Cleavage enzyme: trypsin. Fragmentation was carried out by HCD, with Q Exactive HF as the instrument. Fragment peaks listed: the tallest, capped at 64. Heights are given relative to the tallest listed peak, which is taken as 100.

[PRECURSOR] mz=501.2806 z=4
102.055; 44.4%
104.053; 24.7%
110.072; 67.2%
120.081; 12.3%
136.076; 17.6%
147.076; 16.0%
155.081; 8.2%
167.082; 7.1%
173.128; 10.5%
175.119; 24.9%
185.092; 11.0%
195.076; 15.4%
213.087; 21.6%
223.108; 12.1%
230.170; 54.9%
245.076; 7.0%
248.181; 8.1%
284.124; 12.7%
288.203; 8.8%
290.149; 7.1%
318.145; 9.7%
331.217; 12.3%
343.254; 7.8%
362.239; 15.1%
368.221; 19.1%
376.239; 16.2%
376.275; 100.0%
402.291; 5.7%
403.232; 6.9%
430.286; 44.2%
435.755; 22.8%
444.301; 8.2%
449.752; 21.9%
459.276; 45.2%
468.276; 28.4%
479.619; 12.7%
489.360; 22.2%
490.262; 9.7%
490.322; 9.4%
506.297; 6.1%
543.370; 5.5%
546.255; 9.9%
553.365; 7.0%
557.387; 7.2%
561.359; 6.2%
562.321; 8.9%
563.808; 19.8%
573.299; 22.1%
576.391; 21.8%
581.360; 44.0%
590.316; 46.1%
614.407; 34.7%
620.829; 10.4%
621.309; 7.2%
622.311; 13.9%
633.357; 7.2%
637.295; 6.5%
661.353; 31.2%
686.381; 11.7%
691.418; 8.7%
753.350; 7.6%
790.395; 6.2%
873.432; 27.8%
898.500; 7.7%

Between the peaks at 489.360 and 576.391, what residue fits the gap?
The gap is 87.031, which matches serine (S), residue mass 87.032.

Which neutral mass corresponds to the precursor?
Multiplying (m/z − 1.00728) by 4 gives a neutral mass of 2001.093 Da.

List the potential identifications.
[+229.1629]-THLPGYIN[+0.9840]NADSIK[+229.1629] (probable) / [+229.1629]-THLPGYINN[+0.9840]ADSIK[+229.1629] (unlikely)
Same sequence; the site is what is uncertain.

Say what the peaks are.
110.072 [immonium H], 136.076 [immonium Y], 230.170 [intact tag], 318.145 [int. PGY], 331.217 [b1], 368.221 [b5^2+], 376.275 [y1], 449.752 [b6^2+], 468.276 [b2], 489.360 [y2], 506.297 [b7^2+], 546.255 [int. PGYIN[+0.9840]], 553.365 [a3], 563.808 [b8^2+], 576.391 [y3], 581.360 [b3], 620.829 [b9^2+], 691.418 [y4], 898.500 [b6]

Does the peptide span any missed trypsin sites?
Missed sites: 0.